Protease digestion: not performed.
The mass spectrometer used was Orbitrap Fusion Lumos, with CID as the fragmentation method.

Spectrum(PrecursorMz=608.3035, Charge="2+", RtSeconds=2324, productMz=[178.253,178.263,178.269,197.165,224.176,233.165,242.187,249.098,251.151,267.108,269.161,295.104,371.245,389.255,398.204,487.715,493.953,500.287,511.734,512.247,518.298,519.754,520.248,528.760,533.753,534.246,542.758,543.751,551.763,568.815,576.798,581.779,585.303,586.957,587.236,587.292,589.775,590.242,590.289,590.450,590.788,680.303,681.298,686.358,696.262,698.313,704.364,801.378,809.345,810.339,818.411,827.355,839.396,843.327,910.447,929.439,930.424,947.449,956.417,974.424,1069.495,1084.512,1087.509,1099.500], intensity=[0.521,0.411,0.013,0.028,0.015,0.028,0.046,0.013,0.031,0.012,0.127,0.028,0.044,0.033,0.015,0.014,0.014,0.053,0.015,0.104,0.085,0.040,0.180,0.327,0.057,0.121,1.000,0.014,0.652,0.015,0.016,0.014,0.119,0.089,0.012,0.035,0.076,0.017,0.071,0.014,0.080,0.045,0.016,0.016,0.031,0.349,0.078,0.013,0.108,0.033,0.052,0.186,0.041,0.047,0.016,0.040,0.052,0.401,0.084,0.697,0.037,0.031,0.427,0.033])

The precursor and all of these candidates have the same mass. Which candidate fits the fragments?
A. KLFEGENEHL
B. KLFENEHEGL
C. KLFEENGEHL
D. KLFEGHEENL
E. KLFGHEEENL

Candidate A. Matched b and y ions: 16 for A, 10 for B, 14 for C, 10 for D and 8 for E.

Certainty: firm
Ion assignments: 269.161 -> y2, 398.204 -> y3, 512.247 -> y4, 698.313 -> y6, 827.355 -> y7, 974.424 -> y8, 487.715 -> y8^2+, 1087.509 -> y9, 242.187 -> b2, 389.255 -> b3, 518.298 -> b4, 704.364 -> b6, 818.411 -> b7, 947.449 -> b8, 1084.512 -> b9, 542.758 -> b9^2+, 251.151 -> y2-H2O, 680.303 -> y6-H2O, 809.345 -> y7-H2O, 956.417 -> y8-H2O, 1069.495 -> y9-H2O, 224.176 -> b2-H2O, 371.245 -> b3-H2O, 500.287 -> b4-H2O, 686.358 -> b6-H2O, 801.378 -> b7-NH3, 929.439 -> b8-H2O, 930.424 -> b8-NH3, 533.753 -> b9-H2O^2+, 534.246 -> b9-NH3^2+, 249.098 -> internal EH-H2O, 267.108 -> internal EH